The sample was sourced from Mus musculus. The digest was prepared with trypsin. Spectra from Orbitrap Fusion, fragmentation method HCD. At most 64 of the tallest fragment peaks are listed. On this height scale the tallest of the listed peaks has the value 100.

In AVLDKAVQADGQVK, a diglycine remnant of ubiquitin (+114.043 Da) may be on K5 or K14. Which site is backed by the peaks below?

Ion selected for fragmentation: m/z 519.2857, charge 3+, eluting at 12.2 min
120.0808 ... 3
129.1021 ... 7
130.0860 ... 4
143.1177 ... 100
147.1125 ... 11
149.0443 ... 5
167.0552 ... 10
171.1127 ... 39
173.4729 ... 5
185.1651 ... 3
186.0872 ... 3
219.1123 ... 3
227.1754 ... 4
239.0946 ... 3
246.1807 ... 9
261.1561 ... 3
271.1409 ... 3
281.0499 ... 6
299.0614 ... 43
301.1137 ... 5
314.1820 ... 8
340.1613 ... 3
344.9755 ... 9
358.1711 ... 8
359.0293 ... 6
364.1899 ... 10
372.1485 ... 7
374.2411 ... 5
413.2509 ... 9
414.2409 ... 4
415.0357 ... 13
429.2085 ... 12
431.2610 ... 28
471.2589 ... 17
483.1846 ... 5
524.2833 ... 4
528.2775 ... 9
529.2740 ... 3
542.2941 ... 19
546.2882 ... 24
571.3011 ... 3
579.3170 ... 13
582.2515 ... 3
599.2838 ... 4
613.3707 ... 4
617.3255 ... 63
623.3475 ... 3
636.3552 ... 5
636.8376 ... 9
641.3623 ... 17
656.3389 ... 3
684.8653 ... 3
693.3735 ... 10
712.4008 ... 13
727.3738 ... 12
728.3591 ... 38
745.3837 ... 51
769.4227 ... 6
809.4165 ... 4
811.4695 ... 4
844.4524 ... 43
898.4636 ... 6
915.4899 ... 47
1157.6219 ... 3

Looking at y6 at 617.3255, y7 at 745.3837 and y9 at 915.4899, the match is with K5, not with K14. The modification lies on K5, hence AVLDK(+114.04)AVQADGQVK.

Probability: 99%
Marked peaks:
  147.1125 y1 +K
  246.1807 y2 +V
  374.2411 y3 +Q
  431.2610 y4 +G
  546.2882 y5 +D
  617.3255 y6 +A
  745.3837 y7 +Q
  844.4524 y8 +V
  915.4899 y9 +A
  1157.6219 y10 +K(+114.04)
  579.3170 y10++
  693.3735 y12++ +LD
  171.1127 b2 +AV
  641.3623 b5 +LDK(+114.04)
  712.4008 b6 +A
  811.4695 b7 +V
  129.1021 y1-H2O
  130.0860 y1-NH3
  413.2509 y4-H2O
  528.2775 y5-H2O
  727.3738 y7-H2O
  728.3591 y7-NH3
  364.1899 y7-H2O++
  898.4636 y9-NH3
  684.8653 y12-NH3++
  623.3475 b5-H2O
  143.1177 a2
  613.3707 a5
  186.0872 int GQ
  301.1137 int DGQ
  314.1820 int K(+114.04)A
  358.1711 int DK(+114.04)
  372.1485 int QADG
  429.2085 int DK(+114.04)A
  471.2589 int LDK(+114.04)
  542.2941 int LDK(+114.04)A